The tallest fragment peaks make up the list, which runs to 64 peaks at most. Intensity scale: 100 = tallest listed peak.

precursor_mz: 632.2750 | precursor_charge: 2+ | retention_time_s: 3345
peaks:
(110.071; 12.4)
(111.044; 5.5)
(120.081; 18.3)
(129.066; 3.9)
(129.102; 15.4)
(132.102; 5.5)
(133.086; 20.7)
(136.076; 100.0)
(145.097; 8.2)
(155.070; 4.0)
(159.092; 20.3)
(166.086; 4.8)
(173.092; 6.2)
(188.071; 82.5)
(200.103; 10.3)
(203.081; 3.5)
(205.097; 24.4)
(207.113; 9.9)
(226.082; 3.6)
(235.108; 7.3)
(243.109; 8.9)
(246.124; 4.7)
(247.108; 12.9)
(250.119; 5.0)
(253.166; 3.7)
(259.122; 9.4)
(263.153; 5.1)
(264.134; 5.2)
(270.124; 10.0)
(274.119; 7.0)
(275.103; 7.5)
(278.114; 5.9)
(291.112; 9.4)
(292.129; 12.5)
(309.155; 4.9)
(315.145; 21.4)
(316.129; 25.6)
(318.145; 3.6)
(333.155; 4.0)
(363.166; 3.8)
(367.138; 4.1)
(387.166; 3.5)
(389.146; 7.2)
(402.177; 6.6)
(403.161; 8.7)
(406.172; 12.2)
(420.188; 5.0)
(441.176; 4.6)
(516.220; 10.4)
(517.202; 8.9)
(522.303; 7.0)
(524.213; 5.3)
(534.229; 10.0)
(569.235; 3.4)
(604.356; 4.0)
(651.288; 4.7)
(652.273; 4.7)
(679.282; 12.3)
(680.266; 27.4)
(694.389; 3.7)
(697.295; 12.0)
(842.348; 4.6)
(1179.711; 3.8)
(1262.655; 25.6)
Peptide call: QYQNYYAQW (0.99)
Molecular formula: C60H74N14O17 | Precursor error: -0.2 ppm | Share of listed intensity explained: 55% | Bond coverage: 6 of 8 | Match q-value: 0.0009 | Observed mass: 1262.535 Da | Residues whose order the peaks leave open: Q1-Y2, Y6-A7
Identified fragments: immonium Y 136.076; b5-17 680.266; y2-17 316.129; y1 205.097; y2-18 315.145; immonium W 159.092; b2 292.129; b5-18 679.282; internal-YQN 406.172; b5 697.295; b4-18 516.220; internal-AQ 200.103; b4 534.229; internal-YA-28 207.113; internal-QN 243.109; b4-17 517.202; b3-17 403.161; b2-17 275.103; internal-YA 235.108; b2-18 274.119; b3-18 402.177; internal-NY 278.114; a2 264.134; internal-NY-28 250.119; b3 420.188; b6-18 842.348; internal-NYY 441.176; y2 333.155; internal-YAQ 363.166; y3-17 387.166; internal-YQNY 569.235

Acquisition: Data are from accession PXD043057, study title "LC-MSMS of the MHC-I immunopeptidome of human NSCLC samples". This one is from Homo sapiens. Sample details: material: lung tumor tissue; clinical group: non-small cell lung carcinoma; extract: MHC class I immunoprecipitation (W6/32), eluted peptides. Digestion protocol: none (no protease). MS instrument: orbitrap.